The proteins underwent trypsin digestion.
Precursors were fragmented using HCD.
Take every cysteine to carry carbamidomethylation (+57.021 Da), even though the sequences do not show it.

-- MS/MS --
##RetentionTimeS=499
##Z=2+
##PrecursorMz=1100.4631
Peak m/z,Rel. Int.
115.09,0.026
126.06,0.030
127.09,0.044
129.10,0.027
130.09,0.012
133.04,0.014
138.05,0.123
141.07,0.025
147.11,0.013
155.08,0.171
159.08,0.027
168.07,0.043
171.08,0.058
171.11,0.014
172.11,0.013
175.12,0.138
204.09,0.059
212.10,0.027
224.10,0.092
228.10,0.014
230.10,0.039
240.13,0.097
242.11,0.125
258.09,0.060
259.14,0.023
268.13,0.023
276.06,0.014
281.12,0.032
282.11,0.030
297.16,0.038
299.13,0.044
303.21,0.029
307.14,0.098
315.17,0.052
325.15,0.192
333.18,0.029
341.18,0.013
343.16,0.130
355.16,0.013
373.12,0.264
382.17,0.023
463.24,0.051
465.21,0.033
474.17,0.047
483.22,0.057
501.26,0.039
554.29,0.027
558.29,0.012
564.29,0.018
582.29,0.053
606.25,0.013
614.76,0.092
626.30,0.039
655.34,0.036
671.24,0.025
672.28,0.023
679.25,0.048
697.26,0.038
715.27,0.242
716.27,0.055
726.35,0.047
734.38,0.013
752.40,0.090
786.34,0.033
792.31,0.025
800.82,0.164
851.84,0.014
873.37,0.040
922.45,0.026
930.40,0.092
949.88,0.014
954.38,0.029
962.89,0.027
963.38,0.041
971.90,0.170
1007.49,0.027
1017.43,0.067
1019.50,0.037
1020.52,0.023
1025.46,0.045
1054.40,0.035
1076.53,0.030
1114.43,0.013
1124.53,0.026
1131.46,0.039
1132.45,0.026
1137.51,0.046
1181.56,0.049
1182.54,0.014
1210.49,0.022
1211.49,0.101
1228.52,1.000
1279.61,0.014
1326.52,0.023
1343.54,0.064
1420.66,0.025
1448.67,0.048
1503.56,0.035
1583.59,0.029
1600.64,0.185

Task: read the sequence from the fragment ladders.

For precursor m/z 1100.4631 and charge 2+: neutral mass 2198.912 Da.

Stepping through the y ions from the C-terminus, beginning from water plus a proton (19.018):
y1 175.12: +156.10 = R
y2 303.21: +128.09 = K
y3 463.24: +160.03 = C(+57.02)
y4 626.30: +163.06 = Y
y5 786.34: +160.04 = C(+57.02)
y6 873.37: +87.03 = S
y7 930.40: +57.03 = G
y8 1017.43: +87.03 = S
y9 1131.46: +114.03 = N
y10 1228.52: +97.06 = P
y11 1343.54: +115.02 = D
y12 1503.56: +160.02 = C(+57.02)
Remainder from the last y ion to MH+: 696.36 = an unresolved gap

Reading, N- to C-terminus: <696.36>CDPNSGSCYCKR (unresolved stretches are given as masses).

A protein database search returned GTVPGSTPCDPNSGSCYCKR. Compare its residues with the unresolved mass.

696.36 = GTVPGSTP (calculated 696.344)
The peptide's calculated mass is 2198.914 Da.

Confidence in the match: 98%
Assignments: y10 = 1228.52; int. PCD = 373.12; y13 = 1600.64; int. PG = 155.08; y17++ = 971.90; y13++ = 800.82; y1 = 175.12; int. PGST = 343.16; int. PGS = 242.11; y10-NH3 = 1211.49; b3-H2O = 240.13; y10++ = 614.76; int. PGS-H2O = 224.10; y7 = 930.40; y8 = 1017.43; y11 = 1343.54; int. PC = 258.09; b7-H2O = 582.29; y3 = 463.24; int. TPCD = 474.17; int. PG-CO = 127.09; int. PNS = 299.13; y17-NH3++ = 963.38; y6 = 873.37; y9 = 1131.46; int. PC-CO = 230.10; y4 = 626.30; y12 = 1503.56; y5 = 786.34; int. PNS-H2O = 281.12; b10-H2O = 954.38; y2 = 303.21; y13-NH3 = 1583.59; int. PN = 212.10; b2 = 159.08; y17-H2O++ = 962.89; int. PCDPNS = 671.24; y13-NH3++ = 792.31; b2-H2O = 141.07; y11-NH3 = 1326.52; y11++ = 672.28; y10-H2O = 1210.49; immonium C(cam) = 133.04; int. CD = 276.06; y9-NH3 = 1114.43; y10-NH3++ = 606.25; int. VPGS = 341.18